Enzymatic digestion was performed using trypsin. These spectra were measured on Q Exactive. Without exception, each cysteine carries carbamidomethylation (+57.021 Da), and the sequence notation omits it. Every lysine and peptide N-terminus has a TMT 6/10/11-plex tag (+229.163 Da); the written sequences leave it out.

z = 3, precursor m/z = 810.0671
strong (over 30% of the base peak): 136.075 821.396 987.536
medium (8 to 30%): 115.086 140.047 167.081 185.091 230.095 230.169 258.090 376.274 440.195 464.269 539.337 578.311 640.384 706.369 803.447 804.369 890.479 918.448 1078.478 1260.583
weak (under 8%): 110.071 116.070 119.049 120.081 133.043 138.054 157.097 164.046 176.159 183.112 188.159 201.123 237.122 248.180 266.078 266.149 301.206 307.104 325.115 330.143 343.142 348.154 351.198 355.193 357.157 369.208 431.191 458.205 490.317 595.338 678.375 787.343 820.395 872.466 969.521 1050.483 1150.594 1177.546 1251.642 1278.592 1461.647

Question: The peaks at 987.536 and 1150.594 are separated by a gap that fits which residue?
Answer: Gap of 163.058 observed, consistent with residue mass 163.063 for tyrosine (Y).

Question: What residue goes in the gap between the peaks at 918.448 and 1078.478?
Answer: Delta = 160.030; match: cysteine (C) with carbamidomethylation (residue mass 160.031).

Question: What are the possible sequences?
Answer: AYNQDPCVTYPSYTYK, very strong

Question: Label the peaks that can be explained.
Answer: 821.396 [b5], 987.536 [y6], 136.075 [immonium Y], 230.169 [intact tag], 376.274 [y1], 640.384 [y3], 539.337 [y2], 258.090 [int(PC)], 706.369 [b4], 230.095 [int(PC-28)], 804.369 [b5-17], 890.479 [y5], 1078.478 [b7], 578.311 [b3], 167.081 [int(PS-18)], 803.447 [y4], 185.091 [int(PS)], 464.269 [b2], 918.448 [b6], 1260.583 [b9-18], 301.206 [b1], 133.043 [immonium C(cam)], 157.097 [int(PS-28)], 969.521 [y6-18], 330.143 [int(YPS-18)], 357.157 [int(PCV)], 1278.592 [b9], 1150.594 [y7], 678.375 [a4], 1050.483 [a7], 1251.642 [y8], 458.205 [int(PCVT)], 348.154 [int(YPS)], 1177.546 [b8], 183.112 [int(VT-18)], 201.123 [int(VT)], 872.466 [y5-18]

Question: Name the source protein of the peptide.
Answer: ShKT domain-containing protein (NEMVEDRAFT_v1g241092, A7RW24), residues 101 to 116.

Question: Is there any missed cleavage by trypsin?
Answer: Zero.